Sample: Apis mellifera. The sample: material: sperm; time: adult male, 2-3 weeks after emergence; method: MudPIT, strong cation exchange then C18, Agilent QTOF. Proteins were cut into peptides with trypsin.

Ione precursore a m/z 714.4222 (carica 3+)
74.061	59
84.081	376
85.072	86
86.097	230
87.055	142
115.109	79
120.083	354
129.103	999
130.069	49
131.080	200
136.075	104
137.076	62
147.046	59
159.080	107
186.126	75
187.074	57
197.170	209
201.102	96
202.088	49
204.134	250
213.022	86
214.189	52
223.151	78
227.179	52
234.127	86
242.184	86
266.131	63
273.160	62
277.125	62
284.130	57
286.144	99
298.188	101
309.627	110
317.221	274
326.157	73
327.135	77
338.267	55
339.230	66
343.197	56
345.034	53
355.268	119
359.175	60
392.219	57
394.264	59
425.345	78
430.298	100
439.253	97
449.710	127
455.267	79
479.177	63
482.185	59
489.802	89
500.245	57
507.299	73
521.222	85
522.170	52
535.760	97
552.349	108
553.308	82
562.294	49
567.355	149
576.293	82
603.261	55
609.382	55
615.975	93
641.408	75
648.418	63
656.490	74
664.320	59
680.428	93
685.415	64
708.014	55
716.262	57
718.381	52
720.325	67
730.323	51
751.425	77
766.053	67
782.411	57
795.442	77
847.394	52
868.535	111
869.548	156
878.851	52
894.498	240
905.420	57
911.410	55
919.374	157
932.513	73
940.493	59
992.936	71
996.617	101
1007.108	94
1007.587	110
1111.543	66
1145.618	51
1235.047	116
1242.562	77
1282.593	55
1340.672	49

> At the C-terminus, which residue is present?
K (lysine).

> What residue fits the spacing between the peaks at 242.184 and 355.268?
The spacing comes out at 113.084. That corresponds to leucine or isoleucine (L/I), residue mass 113.084.

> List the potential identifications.
KLLAVDYENVKPDILLLGK [0.99]

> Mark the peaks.
74.06 (y1++), 84.08 (Imm-K-NH3), 86.10 (Imm-L/I), 87.06 (Imm-N), 129.10 (y1-H2O+), 136.08 (Imm-Y), 186.13 (y2-H2O+), 204.13 (y2+), 214.19 (a2+), 242.18 (b2+), 317.22 (y3+), 355.27 (b3+), 430.30 (y4+), 489.80 (y9-H2O++), 656.49 (y6+), 751.43 (y13++), 868.54 (y8+), 932.51 (b8+), 996.62 (y9+), 1007.11 (y18++), 1145.62 (b10+)

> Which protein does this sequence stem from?
Ornithine aminotransferase, mitochondrial (410582, A0A7M7IW91), residues 324 to 342.

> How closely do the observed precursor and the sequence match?
The theoretical m/z is 714.4242, which gives an error of -2.8 ppm.